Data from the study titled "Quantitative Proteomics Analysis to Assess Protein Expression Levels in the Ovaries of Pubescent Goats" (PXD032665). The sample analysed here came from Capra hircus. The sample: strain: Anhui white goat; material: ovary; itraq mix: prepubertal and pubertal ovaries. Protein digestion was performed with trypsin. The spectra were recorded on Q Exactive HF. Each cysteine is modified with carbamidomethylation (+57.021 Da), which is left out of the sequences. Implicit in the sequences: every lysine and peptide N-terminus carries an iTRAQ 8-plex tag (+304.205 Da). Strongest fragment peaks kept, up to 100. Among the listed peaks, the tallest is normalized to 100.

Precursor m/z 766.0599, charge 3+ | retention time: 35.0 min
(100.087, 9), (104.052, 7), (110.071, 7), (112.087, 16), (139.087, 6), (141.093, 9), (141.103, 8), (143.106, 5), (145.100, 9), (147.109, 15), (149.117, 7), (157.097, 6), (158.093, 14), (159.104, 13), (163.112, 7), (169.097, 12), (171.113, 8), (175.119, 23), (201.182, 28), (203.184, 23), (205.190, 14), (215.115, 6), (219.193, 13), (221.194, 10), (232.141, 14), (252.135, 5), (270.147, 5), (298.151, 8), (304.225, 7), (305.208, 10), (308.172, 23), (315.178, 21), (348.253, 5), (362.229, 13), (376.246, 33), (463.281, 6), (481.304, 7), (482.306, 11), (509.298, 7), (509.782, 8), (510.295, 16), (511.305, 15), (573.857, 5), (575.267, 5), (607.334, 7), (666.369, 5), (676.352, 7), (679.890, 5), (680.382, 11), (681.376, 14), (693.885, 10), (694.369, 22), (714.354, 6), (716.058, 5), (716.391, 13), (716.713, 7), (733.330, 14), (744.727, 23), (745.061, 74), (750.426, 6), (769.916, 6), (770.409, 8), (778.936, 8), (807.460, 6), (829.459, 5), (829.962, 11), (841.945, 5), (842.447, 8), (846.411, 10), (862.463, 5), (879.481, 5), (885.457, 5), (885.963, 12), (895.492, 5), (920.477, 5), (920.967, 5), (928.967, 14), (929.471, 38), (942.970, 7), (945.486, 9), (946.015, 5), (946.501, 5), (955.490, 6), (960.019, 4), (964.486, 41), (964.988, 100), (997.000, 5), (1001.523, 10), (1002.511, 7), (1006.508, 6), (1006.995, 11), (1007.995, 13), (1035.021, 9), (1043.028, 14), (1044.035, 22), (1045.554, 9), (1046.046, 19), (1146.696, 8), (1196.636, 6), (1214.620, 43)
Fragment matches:
175.119: y1 +R
232.141: y2 +G
376.246: b1 +A
463.281: b2 +S
607.334: b4 +SG
694.369: b5 +S
862.463: b7 +PA
509.782: b8++ +R
693.885: b12++
750.426: b13++ +L
778.936: b14++ +G
829.459: b15++ +T
158.093: y1-NH3
215.115: y2-NH3
733.330: y7-CH4SO
846.411: y8-CH4SO
945.486: y9-CH4SO
1214.620: y12-CH4SO
676.352: b5-H2O
1001.523: b8-NH3
348.253: a1
666.369: a5
744.727: precursor-CH4SO+++
104.052: imm(M)
112.087: imm(R-NH3)
ID: ASSGSPARPATVLGTM[+15.9949]EMGR
Estimated probability: 65%
Alternatives: ASSGSPARPATVLGTMEM[+15.9949]GR (30%)
From protein: NADP-dependent oxidoreductase domain-containing protein (LOC102170282, A0A452ELZ3)